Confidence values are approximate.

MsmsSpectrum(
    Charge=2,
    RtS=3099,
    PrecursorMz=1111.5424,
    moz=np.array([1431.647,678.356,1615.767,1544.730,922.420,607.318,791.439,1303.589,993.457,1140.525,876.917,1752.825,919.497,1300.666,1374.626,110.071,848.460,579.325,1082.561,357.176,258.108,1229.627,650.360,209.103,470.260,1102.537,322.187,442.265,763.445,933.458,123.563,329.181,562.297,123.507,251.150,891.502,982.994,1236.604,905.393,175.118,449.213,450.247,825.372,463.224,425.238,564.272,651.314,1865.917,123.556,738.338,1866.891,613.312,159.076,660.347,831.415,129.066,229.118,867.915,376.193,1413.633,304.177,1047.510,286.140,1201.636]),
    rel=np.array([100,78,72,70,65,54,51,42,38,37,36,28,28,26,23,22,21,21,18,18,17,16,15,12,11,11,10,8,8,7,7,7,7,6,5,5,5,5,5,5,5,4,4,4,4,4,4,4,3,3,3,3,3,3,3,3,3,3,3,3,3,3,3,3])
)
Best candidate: AGEVLHALGAYFAPSSSTSSGGR
Conf.: confident
Alternative assignments: -
Molecular formula: C96H148N28O33
Matched intensity: 95%
Measured neutral mass: 2221.070 Da
Order not shown by the fragments: A1-G2, S20-G22
Fragment assignments:
110.071	imm(H)
129.066	b2
175.118	y1
209.103	internal HA
229.118	internal EV
251.150	internal LH
258.108	b3
286.140	internal GEV
322.187	internal LHA
329.181	a4
357.176	b4
376.193	y4
442.265	a5
463.224	y5
470.260	b5
564.272	y6
579.325	a6
607.318	b6
650.360	a7
660.347	b7-H2O
678.356	b7
738.338	y8
763.445	a8
791.439	b8
825.372	y9
848.460	b9
867.915	y18-H2O^2
876.917	y18^2
891.502	a10
905.393	y10-NH3
919.497	b10
922.420	y10
933.458	y19^2
982.994	y20^2
993.457	y11
1047.510	y21^2
1082.561	b11
1102.537	parent-H2O^2
1140.525	y12
1201.636	a12
1229.627	b12
1300.666	b13
1303.589	y13
1374.626	y14
1413.633	y15-H2O
1431.647	y15
1544.730	y16
1615.767	y17
1752.825	y18
1865.917	y19

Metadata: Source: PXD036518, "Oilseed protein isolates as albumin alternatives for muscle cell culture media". The digesting enzyme was trypsin. Note that the data were acquired on Orbitrap Exploris 480 with HCD fragmentation.